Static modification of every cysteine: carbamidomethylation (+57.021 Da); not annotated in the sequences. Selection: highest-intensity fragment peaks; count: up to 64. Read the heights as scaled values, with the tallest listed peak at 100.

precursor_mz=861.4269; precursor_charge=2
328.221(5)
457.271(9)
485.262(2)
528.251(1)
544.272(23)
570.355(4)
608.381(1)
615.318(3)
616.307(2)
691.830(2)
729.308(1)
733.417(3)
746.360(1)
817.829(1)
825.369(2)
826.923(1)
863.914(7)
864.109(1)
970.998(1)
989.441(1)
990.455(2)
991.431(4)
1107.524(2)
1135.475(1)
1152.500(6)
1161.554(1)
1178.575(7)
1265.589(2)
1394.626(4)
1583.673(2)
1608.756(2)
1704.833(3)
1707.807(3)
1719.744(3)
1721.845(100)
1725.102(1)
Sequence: LK(+86.04)EIYENMAPGENK
Estimated confidence: fairly confident
Modifications: hydroxyisobutyrylation on K2 | Molecular formula: C75H120N18O26S | Share of listed intensity explained: 82% | Source protein: 26S proteasome non-ATPase regulatory subunit 2 (Psmd2, Q8VDM4) | Position in protein: 106-119 | Protein's organism: Mus musculus | Neutral mass: 1720.839 Da
Peak identities:
precursor 1721.845
y5 544.272
b3 457.271
b9 1178.575
y10 1152.500
b2 328.221
y12 1394.626
b4 570.355
y6 615.318
b5 733.417
b8 1107.524
y11 1265.589
y13 1608.756
b9-NH3 1161.554
y9 989.441
y7 746.360
y10-NH3 1135.475

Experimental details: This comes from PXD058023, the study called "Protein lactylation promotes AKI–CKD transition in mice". This one is from Mus musculus. Sample conditions: material: kidney. Digestion was done with trypsin. Run on timsTOF Pro. Charge deconvolution was applied to those fragments whose charge was readable.